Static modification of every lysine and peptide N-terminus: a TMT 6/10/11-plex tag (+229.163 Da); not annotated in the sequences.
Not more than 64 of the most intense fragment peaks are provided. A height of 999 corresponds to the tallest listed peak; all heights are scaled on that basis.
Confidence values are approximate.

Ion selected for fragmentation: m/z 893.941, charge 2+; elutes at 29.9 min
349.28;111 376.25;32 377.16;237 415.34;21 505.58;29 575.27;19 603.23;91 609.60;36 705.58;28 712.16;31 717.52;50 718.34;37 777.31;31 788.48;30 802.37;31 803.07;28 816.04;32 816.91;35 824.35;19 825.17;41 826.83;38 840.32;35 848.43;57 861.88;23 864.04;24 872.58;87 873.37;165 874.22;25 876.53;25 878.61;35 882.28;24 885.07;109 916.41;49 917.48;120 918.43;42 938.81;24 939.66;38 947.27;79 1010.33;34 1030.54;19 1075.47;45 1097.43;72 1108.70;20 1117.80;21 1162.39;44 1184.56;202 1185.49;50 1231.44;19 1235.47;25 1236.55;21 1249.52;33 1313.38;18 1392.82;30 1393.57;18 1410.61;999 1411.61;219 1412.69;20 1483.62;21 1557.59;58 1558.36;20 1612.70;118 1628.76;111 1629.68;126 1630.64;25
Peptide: FPESSAVQSSSFER
Certainty: 99%
Next best: none in contention
Modifications: only the fixed ones; Elemental formula: C75[13C]4H120N19[15N]O27; Theoretical neutral mass: 1785.8736 Da; Observed mass: 1785.867 Da; Residues the ladder does not order: P2-E3, S11-F12
Ion assignments: y6 at 712.16; y7 at 840.32; y9 at 1010.33; y9++ at 505.58; y10 at 1097.43; y11 at 1184.56; y13 at 1410.61; b1 at 377.16; b3 at 603.23; b5 at 777.31; b6 at 848.43; b8 at 1075.47; b9 at 1162.39; b10 at 1249.52; b12 at 1483.62; b13 at 1612.70; y13-NH3 at 1393.57; a1 at 349.28; a3 at 575.27; precursor-H2O++ at 885.07; y11 M+1 at 1185.49; y13 M+1 at 1411.61

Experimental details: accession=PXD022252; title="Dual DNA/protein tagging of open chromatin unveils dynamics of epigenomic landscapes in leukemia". Taxonomy: Homo sapiens. Sample conditions: material: nuclear lysate; extract: streptavidin enrichment of biotin-tagged chromatin proteins. For digestion, trypsin was used. Recorded with CID fragmentation (instrument: LTQ Orbitrap). Fragment m/z values are accurate only to about 0.5.